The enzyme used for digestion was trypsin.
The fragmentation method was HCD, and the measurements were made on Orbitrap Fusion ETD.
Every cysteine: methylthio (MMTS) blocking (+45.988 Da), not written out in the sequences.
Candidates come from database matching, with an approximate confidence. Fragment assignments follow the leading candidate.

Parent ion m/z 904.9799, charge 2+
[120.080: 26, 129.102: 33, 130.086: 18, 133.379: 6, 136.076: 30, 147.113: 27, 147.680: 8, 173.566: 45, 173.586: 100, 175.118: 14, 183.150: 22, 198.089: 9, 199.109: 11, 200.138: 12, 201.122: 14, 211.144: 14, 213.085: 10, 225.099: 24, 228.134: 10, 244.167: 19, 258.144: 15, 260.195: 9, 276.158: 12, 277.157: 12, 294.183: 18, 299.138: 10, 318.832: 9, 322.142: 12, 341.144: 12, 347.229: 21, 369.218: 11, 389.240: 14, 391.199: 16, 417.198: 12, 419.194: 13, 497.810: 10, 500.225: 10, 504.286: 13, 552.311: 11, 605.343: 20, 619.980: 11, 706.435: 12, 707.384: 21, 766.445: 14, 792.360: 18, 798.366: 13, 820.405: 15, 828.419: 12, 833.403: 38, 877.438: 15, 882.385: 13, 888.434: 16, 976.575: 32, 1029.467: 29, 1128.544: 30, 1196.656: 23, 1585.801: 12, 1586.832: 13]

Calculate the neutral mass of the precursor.
M = (m/z − 1.00728) × 2 = 1807.945 Da.

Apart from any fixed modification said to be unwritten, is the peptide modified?
No, none.

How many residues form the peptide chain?
Peptide length = 15 residues.

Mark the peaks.
147.113 y1 +K
276.158 y2 +E
389.240 y3 +L
552.311 y4 +Y
766.445 y6 +TL
976.575 y8 +PI
1196.656 y10 +GY
225.099 b2 +HS
500.225 b4 +QF
833.403 b7 +IGY
417.198 b7++
129.102 y1-H2O
130.086 y1-NH3
258.144 y2-H2O
120.080 immonium F
136.076 immonium Y

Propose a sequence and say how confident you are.
HSQFIGYPITLYLEK (0.99)

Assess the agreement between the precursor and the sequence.
By calculation the m/z is 904.9827, which means an error of -3.1 ppm.

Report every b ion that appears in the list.
b2, b4 and b7.